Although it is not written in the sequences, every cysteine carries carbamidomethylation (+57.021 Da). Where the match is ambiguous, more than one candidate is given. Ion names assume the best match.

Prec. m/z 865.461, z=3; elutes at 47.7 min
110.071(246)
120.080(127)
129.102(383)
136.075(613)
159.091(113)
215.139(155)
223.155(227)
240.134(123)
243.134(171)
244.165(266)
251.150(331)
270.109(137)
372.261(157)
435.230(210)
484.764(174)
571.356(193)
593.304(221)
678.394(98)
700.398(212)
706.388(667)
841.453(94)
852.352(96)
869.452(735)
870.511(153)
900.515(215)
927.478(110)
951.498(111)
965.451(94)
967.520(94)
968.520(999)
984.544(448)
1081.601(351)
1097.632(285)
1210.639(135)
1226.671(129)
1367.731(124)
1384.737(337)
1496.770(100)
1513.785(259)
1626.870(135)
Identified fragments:
110.071	imm. H
129.102	y1-H2O
136.075	imm. Y
215.139	IE-CO internal
223.155	a2
240.134	b4²⁺
243.134	IE internal
244.165	y2
251.150	b2
372.261	y3
435.230	b7²⁺
484.764	b8²⁺
571.356	y5
593.304	b5
678.394	a6
700.398	y6
706.388	b6
841.453	a7
869.452	b7
870.511	y8
951.498	b8-NH3
967.520	y9-NH3
968.520	b8
984.544	y9
1081.601	b9
1097.632	y10
1210.639	b10
1226.671	y11
1384.737	y13
1496.770	y14-NH3
1513.785	y14
1626.870	y15
Best candidate: HLLDNLYVIEGTELNGLEAQKPK
Estimated probability: 99%
Alternative assignments: none in contention
Modifications: none; Monoisotopic mass: 2593.3752 Da; Share of listed intensity explained: 90%; Protein match: Large ribosomal subunit protein uL13 (rplM, A0A0H5AZI5); Residues: 124-146; Species: Prevotella intermedia; Measured neutral mass: 2593.361 Da; Order taken from the database: H1-L2, L3-D4, G11-T12, G16-L17, A19-Q20, P22-K23

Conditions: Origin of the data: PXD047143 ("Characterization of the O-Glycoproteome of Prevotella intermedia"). organism=Prevotella intermedia ATCC 25611 = DSM 20706. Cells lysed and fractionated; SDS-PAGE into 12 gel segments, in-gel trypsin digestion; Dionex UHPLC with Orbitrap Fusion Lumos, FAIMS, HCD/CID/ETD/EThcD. The proteins were cleaved with trypsin. Mass spectrometer used: Orbitrap Fusion Lumos.